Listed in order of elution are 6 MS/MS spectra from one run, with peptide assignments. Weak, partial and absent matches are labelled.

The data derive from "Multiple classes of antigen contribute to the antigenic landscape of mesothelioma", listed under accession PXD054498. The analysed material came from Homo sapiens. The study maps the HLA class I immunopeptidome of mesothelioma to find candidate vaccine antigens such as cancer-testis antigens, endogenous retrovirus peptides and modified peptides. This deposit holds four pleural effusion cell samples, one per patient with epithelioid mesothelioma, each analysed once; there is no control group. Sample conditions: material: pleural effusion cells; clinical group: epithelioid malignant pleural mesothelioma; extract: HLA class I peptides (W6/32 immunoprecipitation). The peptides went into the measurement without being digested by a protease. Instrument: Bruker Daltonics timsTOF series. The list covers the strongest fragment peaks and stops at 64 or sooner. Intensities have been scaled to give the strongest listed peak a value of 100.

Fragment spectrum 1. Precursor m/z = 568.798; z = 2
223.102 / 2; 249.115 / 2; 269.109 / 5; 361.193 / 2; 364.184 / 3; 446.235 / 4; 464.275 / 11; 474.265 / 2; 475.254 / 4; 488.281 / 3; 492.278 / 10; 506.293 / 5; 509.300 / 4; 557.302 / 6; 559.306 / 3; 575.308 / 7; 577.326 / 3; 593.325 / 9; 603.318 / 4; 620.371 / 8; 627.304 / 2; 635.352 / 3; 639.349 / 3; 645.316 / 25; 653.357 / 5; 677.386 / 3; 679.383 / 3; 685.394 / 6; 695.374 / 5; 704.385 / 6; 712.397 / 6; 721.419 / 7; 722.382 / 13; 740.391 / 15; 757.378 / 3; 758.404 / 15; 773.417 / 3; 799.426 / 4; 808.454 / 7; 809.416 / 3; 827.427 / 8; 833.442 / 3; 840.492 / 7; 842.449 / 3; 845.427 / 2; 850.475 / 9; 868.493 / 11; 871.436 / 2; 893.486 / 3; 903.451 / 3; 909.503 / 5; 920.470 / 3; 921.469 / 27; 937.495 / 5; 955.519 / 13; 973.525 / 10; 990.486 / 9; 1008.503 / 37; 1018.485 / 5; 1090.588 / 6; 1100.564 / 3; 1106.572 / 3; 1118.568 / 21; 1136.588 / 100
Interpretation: KSYLKTFSY
Match confidence: 99%
Molecular formula: C55H81N11O15
Protein match: Aminopeptidase Q (LVRN, Q6Q4G3)
Location: 527-535
Explained peaks: [(269.11, "y2"), (364.18, "int(SYL)"), (474.27, "b4-H2O"), (475.25, "b4-NH3"), (492.28, "b4"), (506.29, "int(YLKT)"), (620.37, "b5"), (627.30, "y5-H2O"), (645.32, "y5"), (704.39, "b6-NH3"), (721.42, "b6"), (740.39, "y6-H2O"), (758.40, "y6"), (840.49, "a7"), (850.48, "b7-H2O"), (868.49, "b7"), (903.45, "y7-H2O"), (921.47, "y7"), (937.50, "b8-H2O"), (955.52, "b8"), (990.49, "y8-H2O"), (1008.50, "y8"), (1136.59, "precursor")]

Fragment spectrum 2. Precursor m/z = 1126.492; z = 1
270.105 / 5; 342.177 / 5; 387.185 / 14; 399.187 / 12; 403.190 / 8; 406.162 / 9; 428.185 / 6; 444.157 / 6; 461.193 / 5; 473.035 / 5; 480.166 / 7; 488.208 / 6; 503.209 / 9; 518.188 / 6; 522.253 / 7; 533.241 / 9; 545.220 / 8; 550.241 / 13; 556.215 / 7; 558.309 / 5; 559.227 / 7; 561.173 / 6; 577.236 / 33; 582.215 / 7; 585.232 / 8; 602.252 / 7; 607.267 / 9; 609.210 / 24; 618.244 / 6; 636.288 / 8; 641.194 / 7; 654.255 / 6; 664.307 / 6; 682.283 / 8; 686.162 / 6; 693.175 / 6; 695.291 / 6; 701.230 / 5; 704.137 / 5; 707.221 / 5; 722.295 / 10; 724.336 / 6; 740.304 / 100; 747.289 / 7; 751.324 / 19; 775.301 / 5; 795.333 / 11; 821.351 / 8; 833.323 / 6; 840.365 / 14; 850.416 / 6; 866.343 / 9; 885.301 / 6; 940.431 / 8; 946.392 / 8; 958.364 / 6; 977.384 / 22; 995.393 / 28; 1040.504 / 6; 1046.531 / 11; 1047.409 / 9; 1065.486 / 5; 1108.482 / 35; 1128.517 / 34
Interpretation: GETVYGGSDEL
Match confidence: 99%
Molecular formula: C47H71N11O21
Protein match: Transcription elongation factor SPT5 (SUPT5H, O00267)
Location: 151-161
Explained peaks: [(387.19, "b4"), (522.25, "a5"), (550.24, "b5"), (559.23, "y6-H2O"), (577.24, "y6"), (607.27, "b6"), (636.29, "a7"), (664.31, "b7"), (722.30, "y7-H2O"), (740.30, "y7"), (751.32, "b8"), (821.35, "y8-H2O"), (866.34, "b9"), (940.43, "y9"), (977.38, "b10-H2O"), (995.39, "b10"), (1108.48, "precursor-H2O")]

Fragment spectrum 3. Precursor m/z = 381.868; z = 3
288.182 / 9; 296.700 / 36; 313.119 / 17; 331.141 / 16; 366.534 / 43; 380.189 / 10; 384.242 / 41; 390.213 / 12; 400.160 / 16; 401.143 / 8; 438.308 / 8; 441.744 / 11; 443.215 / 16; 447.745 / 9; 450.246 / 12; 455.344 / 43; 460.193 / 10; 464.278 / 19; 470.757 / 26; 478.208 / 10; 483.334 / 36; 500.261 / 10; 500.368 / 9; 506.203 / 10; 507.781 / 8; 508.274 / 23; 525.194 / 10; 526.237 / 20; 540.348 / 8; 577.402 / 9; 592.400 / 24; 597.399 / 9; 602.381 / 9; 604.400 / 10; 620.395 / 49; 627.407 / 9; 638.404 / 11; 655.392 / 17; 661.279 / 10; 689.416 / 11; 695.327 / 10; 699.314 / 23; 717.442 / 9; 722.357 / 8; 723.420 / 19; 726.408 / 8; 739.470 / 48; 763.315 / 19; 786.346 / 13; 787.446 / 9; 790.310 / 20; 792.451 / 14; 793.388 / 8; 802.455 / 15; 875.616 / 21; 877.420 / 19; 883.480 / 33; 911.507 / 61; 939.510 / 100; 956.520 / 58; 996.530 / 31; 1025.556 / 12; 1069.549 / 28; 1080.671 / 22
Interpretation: RVKVHFDGW
Match confidence: 98%
Molecular formula: C54H78N16O12
Explained peaks: [(331.14, "y5 2+"), (384.24, "b6 2+"), (400.16, "int(HFD)"), (441.74, "b7 2+"), (455.34, "a4"), (483.33, "b4"), (506.20, "y4-H2O"), (592.40, "a5"), (602.38, "b5-H2O"), (620.40, "b5"), (661.28, "y5"), (911.51, "a8"), (939.51, "b8")]

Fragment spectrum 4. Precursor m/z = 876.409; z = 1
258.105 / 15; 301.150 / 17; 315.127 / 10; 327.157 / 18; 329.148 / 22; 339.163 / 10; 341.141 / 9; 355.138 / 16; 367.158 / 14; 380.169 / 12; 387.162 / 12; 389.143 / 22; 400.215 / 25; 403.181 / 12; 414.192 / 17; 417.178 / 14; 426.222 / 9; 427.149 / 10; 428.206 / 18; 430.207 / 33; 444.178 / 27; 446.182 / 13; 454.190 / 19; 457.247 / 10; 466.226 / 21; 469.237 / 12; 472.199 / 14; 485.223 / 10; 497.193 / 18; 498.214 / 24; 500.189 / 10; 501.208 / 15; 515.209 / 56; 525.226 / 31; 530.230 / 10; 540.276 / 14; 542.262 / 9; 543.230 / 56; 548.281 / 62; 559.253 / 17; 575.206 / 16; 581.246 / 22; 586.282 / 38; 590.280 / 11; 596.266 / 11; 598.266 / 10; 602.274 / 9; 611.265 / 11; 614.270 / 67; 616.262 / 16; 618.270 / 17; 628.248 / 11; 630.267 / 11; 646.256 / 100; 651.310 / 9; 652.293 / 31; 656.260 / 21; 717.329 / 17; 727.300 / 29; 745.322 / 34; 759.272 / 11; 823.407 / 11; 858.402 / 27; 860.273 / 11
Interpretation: AEGAVDAML
Match confidence: 75%
Alternative assignments: ADQLDAML [25%]
Explained peaks (best match): [(258.11, "b3"), (301.15, "a4"), (329.15, "b4"), (400.22, "a5"), (417.18, "int(VDAM)"), (428.21, "b5"), (525.23, "b6-H2O"), (543.23, "b6"), (548.28, "y5"), (586.28, "a7"), (596.27, "b7-H2O"), (614.27, "b7"), (727.30, "b8-H2O"), (745.32, "b8"), (858.40, "precursor-H2O")]

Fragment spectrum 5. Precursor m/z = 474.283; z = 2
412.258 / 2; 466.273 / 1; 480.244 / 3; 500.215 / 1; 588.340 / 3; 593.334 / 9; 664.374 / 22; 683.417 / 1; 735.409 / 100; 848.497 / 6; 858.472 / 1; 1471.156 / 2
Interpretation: VIAALRASF
Match confidence: 95%
Molecular formula: C44H74N12O11
Protein match: UV excision repair protein RAD23 homolog B (RAD23B, P54727)
Location: 207-215
Explained peaks: [(412.26, "int(AALR)"), (480.24, "y4"), (593.33, "y5"), (664.37, "y6"), (735.41, "y7"), (848.50, "y8")]

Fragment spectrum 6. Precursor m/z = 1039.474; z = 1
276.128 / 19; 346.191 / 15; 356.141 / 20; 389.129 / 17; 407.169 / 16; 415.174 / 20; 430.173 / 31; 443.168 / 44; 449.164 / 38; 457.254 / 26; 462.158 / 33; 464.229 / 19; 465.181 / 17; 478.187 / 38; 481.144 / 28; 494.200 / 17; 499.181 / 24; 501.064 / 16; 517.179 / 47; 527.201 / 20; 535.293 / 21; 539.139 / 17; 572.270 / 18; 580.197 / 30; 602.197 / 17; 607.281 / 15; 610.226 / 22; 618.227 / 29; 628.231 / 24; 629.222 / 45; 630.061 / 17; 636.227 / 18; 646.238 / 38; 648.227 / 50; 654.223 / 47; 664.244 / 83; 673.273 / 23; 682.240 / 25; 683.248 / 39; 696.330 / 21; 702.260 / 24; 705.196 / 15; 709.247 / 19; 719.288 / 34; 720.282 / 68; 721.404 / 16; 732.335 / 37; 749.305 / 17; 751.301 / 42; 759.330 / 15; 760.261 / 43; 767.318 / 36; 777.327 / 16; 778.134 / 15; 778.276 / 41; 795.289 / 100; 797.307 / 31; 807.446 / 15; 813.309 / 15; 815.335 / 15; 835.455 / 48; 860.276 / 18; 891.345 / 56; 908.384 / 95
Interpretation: GEDSQFMIL
Match confidence: 99%
Molecular formula: C45H70N10O16S
Protein match: Claspin (CLSPN, Q9HAW4)
Location: 1201-1209
Explained peaks: [(389.13, "b4"), (407.17, "int(QFM)"), (478.19, "int(DSQF)"), (494.20, "int(SQFM)"), (499.18, "b5-H2O"), (517.18, "b5"), (646.24, "b6-H2O"), (664.24, "b6"), (778.28, "b7-NH3"), (795.29, "b7"), (891.35, "b8-NH3"), (908.38, "b8")]